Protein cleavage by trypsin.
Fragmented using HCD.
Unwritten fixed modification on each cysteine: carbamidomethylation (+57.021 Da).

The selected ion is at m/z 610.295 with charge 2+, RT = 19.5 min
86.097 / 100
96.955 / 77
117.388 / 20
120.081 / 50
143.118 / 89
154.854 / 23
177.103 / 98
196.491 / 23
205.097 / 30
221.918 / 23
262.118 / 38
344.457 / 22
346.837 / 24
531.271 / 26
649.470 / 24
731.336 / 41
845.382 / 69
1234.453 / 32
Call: GFGINAENNQR (near certain, 99%)
PTMs: none; Chemical formula: C50H78N18O18; Bonds covered: 5 of 10; Neutral mass: 1218.575 Da; Peptide ends: one end was not made by the enzyme; Residues the ladder does not order: G1-F2, A6-E7, N8-R11
Marked peaks:
86.097 / 100 Imm-L/I
96.955 / 77 unassigned
117.388 / 20 unassigned
120.081 / 50 Imm-F
143.118 / 89 unassigned
154.854 / 23 unassigned
177.103 / 98 a2
196.491 / 23 unassigned
205.097 / 30 b2
221.918 / 23 unassigned
262.118 / 38 b3
344.457 / 22 unassigned
346.837 / 24 unassigned
531.271 / 26 y4
649.470 / 24 unassigned
731.336 / 41 y6
845.382 / 69 y7
1234.453 / 32 unassigned